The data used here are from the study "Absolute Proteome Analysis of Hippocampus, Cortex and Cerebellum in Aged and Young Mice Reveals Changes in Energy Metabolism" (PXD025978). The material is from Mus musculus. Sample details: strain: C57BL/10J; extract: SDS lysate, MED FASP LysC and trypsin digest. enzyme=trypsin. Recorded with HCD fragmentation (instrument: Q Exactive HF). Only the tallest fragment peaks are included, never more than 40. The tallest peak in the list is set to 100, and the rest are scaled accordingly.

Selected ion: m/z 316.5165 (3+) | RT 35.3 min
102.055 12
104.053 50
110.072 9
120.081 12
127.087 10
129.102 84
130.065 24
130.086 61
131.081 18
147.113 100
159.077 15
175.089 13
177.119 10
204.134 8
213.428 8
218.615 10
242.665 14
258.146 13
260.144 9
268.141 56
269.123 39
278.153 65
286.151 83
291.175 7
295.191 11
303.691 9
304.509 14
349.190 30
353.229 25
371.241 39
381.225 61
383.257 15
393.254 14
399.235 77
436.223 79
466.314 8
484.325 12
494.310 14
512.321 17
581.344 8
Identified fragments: 102.055 is a1 | 104.053 is Imm-M | 129.102 is y1-H2O | 130.086 is y1-NH3 | 131.081 is SA-CO internal | 147.113 is y1 | 159.077 is SA internal | 218.615 is y4(2+) | 260.144 is y2-H2O | 268.141 is b2-H2O | 269.123 is b2-NH3 | 278.153 is y2 | 286.151 is b2 | 291.175 is b5-H2O(2+) | 349.190 is y3 | 371.241 is a3 | 381.225 is b3-H2O | 399.235 is b3 | 436.223 is y4 | 484.325 is a4 | 494.310 is b4-H2O | 512.321 is b4 | 581.344 is b5-H2O
Shortlist:
  ERLLSAMK | almost certain
Monoisotopic mass: 946.5270 Da | Matched intensity: 81% | Source protein: Kinectin (Ktn1, Q61595) | Order taken from the database: E1-R2